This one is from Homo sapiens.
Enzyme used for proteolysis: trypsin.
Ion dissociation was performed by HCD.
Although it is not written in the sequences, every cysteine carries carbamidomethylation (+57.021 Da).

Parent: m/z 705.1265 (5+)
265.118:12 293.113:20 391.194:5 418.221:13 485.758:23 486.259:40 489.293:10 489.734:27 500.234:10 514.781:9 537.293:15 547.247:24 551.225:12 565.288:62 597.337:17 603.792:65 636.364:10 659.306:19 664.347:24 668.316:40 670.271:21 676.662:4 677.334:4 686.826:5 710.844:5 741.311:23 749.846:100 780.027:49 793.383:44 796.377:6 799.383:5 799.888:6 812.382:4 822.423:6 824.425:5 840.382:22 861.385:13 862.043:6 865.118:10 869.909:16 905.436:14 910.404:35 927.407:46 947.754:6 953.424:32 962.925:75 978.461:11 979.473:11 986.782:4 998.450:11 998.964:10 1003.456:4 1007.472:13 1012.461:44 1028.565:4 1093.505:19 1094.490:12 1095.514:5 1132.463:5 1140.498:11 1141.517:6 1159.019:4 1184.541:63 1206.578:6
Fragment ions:
y(3) 391.194
y(4) 551.225
y(8) 978.461
y(8)(2+) 489.734
y(9) 1093.505
y(9)(2+) 547.247
y(10) 1206.578
y(10)(2+) 603.792
y(11)(2+) 668.316
y(12)(2+) 749.846
y(12)(3+) 500.234
y(13)(2+) 799.383
y(20)(3+) 780.027
y(22)(3+) 861.385
b(4) 418.221
b(5) 565.288
b(6) 664.347
b(10) 1184.541
b(14)(2+) 812.382
b(15)(2+) 869.909
b(16)(2+) 927.407
b(17)(2+) 962.925
b(18)(2+) 1012.461
b(25)(3+) 953.424
y(11)-H2O(2+) 659.306
b(12)-NH3(2+) 710.844
b(18)-H2O(2+) 1003.456
a(5) 537.293
a(6) 636.364
YE-CO internal 265.118
YE internal 293.113
y(13)(2+) 13C 799.888
y(8) 13C 979.473
Matches:
#1 RGFGFVEFEDPRDADDAVYELDGKELCSER [99%]
PTMs: only the fixed ones; Chemical formula: C152H225N41O54S; Monoisotopic mass: 3520.5841 Da; Intensity explained: 69%; Bond coverage: 17 of 29; From protein: Serine/arginine-rich splicing factor 5 (SRSF5, Q13243); Position in protein: 37-66; Taxon: Homo sapiens; Measured neutral mass: 3520.596 Da